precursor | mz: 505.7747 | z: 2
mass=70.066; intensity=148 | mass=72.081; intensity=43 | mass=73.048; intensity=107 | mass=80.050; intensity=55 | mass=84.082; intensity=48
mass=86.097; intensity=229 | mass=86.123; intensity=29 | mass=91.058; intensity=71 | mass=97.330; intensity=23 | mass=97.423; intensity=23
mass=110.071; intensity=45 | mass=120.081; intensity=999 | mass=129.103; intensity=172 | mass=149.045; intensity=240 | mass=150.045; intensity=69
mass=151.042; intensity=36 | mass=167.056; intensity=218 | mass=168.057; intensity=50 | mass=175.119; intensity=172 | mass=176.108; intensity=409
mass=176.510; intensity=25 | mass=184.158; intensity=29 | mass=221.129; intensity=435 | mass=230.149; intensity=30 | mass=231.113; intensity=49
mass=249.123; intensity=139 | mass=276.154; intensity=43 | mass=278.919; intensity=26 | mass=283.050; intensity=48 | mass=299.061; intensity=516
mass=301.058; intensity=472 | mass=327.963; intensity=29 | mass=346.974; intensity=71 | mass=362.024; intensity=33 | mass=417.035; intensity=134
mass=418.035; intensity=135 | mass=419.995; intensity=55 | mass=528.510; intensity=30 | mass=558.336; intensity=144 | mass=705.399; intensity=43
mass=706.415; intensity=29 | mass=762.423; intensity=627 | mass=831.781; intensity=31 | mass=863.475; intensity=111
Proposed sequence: FTGFANVVR, 0.99
PTMs: none
Error: +0.3 ppm
Backbone bonds with an ion: 5 of 8
Protein match: Nickel pincer cofactor biosynthesis protein LarC (NVIE_013770, A0A060HR12)
Organism: Nitrososphaera viennensis
Observed mass: 1009.535 Da
Order taken from the database: A5-V8
Peak identities:
120.08: imm. F
762.42: y7
221.13: a2
175.12: y1
558.34: y5
249.12: b2
863.48: y8
231.11: b2-H2O
72.08: imm. V
705.40: y6

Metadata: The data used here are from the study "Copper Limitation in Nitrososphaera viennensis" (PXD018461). organism=Nitrososphaera viennensis EN76. Recorded for this sample: strain: EN76; material: cells; treatment: copper limitation (TETA chelator); time: 13 days; extract: TRIzol protein extract. Proteolysis: trypsin. Data were collected on Q Exactive Plus. Peaks come from MaxQuant's processed lists, in which most multiply charged fragments are given as 1+.